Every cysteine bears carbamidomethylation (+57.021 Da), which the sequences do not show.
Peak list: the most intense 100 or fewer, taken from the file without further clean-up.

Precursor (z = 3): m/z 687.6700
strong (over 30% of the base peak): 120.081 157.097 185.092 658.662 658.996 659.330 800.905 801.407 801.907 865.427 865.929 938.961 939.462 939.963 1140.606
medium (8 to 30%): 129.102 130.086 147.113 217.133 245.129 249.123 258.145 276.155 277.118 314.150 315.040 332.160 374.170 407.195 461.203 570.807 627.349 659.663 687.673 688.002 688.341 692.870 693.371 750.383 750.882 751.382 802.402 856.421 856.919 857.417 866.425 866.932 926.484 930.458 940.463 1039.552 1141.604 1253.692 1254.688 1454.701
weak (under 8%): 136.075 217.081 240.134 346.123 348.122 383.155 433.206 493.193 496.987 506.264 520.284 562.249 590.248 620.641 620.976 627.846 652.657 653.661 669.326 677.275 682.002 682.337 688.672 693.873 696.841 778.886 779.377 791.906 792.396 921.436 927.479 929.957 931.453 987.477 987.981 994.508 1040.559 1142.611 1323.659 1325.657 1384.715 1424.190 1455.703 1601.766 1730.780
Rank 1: SPFETDMLTLTRYVMEK (confidence 99%)
Calculated mass: 2059.9958 Da
Precursor mass error: -3.7 ppm
Share of listed intensity explained: 91%
Backbone bonds with an ion: 14 of 16
Taxon: Homo sapiens
Residues whose order the peaks leave open: L10-R12
Ions assigned:
- 147.113: y1
- 276.155: y2
- 407.195: y3
- 506.264: y4
- 669.326: y5
- 1039.552: y8
- 520.284: y8 2+
- 1140.606: y9
- 570.807: y9 2+
- 1253.692: y10
- 627.349: y10 2+
- 692.870: y11 2+
- 750.383: y12 2+
- 800.905: y13 2+
- 865.427: y14 2+
- 938.961: y15 2+
- 658.662: y16 3+
- 185.092: b2
- 332.160: b3
- 461.203: b4
- 562.249: b5
- 677.275: b6
- 696.841: b12 2+
- 129.102: y1-H2O
- 130.086: y1-NH3
- 258.145: y2-H2O
- 791.906: y13-H2O 2+
- 792.396: y13-NH3 2+
- 856.421: y14-H2O 2+
- 929.957: y15-H2O 2+
- 314.150: b3-H2O
- 157.097: a2
- 433.206: a4
- 687.673: parent 3+
- 217.081: internal TD
- 217.133: internal PF-CO
- 245.129: internal PF
- 249.123: internal FE-CO
- 277.118: internal FE
- 346.123: internal ETD
- 348.122: internal TDM
- 374.170: internal PFE
- 493.193: internal FETD
- 590.248: internal PFETD
- 120.081: immonium F
- 136.075: immonium Y
- 627.846: y10 2+ isotope
- 658.996: y16 3+ isotope
- 659.330: y16 3+ 2nd isotope
- 659.663: y16 3+ 3rd isotope
- 688.002: parent 3+ isotope
- 688.341: parent 3+ 2nd isotope
- 688.672: parent 3+ 3rd isotope
- 693.371: y11 2+ isotope
- 693.873: y11 2+ 2nd isotope
- 750.882: y12 2+ isotope
- 751.382: y12 2+ 2nd isotope
- 801.407: y13 2+ isotope
- 801.907: y13 2+ 2nd isotope
- 802.402: y13 2+ 3rd isotope
- 856.919: y14-H2O 2+ isotope
- 857.417: y14-H2O 2+ 2nd isotope
- 865.929: y14 2+ isotope
- 866.425: y14 2+ 2nd isotope
- 866.932: y14 2+ 3rd isotope
- 930.458: y15-H2O 2+ isotope
- 939.462: y15 2+ isotope
- 939.963: y15 2+ 2nd isotope
- 940.463: y15 2+ 3rd isotope
- 1040.559: y8 isotope
- 1141.604: y9 isotope
- 1142.611: y9 2nd isotope
- 1254.688: y10 isotope

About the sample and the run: Derived from Homo sapiens. Cleavage enzyme: trypsin. The fragments were produced by HCD.